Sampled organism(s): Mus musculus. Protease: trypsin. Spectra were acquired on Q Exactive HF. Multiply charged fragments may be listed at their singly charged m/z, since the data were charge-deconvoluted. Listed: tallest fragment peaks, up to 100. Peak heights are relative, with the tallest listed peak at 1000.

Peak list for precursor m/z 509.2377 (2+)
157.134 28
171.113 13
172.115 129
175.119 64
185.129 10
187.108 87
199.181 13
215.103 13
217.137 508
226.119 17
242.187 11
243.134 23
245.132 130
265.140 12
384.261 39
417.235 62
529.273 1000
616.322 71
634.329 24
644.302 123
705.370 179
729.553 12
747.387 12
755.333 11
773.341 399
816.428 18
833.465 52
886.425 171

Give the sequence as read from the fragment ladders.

The precursor m/z of 509.2377 at charge 2+ translates to a neutral mass of 1016.461 Da.

y ions read from the C-terminal end; the starting point is water plus a proton (19.018):
y1 175.119: +156.101 = R
y? 529.273: +354.154 = a gap (residues unknown)
y? 644.302: +115.029 = D
y? 773.341: +129.039 = E
y? 886.425: +113.084 = L/I
How far from the last y ion to MH+? 131.04 = M

What the steps support is MLED<gap 354.154>R; they leave the rest open. Leu and Ile weigh the same, so both are written L.

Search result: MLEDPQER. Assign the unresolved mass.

354.154: PQE, 354.154 by calculation
Peptide mass: 1016.460 Da (calculated).

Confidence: very strong
Fragment ions:
  175.119 y1
  217.137 a2
  226.119 internal-PQ
  243.134 internal-LE
  245.132 b2
  265.140 y4(2+)
  529.273 y4
  644.302 y5
  755.333 y6-H2O
  773.341 y6
  886.425 y7